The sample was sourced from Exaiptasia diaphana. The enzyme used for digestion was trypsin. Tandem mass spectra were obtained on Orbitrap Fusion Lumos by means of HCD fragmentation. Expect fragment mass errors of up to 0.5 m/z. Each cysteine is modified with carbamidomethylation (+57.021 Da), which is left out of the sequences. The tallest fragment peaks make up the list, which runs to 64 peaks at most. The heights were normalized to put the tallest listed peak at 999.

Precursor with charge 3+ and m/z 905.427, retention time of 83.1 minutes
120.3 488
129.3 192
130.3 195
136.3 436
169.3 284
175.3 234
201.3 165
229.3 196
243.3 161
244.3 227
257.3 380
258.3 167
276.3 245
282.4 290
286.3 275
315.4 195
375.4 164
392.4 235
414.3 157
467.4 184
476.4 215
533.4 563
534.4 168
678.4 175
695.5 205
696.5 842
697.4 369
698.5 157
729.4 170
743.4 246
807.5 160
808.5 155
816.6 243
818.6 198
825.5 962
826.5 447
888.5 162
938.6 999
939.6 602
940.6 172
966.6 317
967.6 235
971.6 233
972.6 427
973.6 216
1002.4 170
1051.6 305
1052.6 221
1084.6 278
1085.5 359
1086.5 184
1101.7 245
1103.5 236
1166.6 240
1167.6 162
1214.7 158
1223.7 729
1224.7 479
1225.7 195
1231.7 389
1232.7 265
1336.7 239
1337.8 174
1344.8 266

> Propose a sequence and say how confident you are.
IDYYGGM(ox)DATFQLGDILEYGTSLR
Confidence: 0.99

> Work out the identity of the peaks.
938.6 y8 | 825.5 y7 | 696.5 y6 | 1223.7 y11 | 939.6 y8 M+1 | 533.4 y5 | 120.3 imm F | 1224.7 y11 M+1 | 826.5 y7 M+1 | 136.3 imm Y | 697.4 y6 M+1 | 1085.5 b10-H2O | 1051.6 y9 | 1166.6 y10 | 1336.7 y12 | 1103.5 b10 | 392.4 b3 | 175.3 y1 | 1052.6 y9 M+1 | 476.4 y4 | 229.3 b2 | 1086.5 b10-H2O M+1 | 678.4 y6-H2O | 1337.8 y12 M+1 | 1002.4 b9 | 534.4 y5 M+1 | 375.4 y3 | 1167.6 y10 M+1 | 807.5 y7-H2O

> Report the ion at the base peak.
The peak at m/z 938.6 comes from y8, that is, the last 8 residues (LEYGTSLR), charge 1+.

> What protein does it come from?
Uncharacterized protein (A0A913Y5W4), residues 60 to 83.

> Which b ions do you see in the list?
b2, b3, b9 and b10.

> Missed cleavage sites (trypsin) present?
Zero missed sites.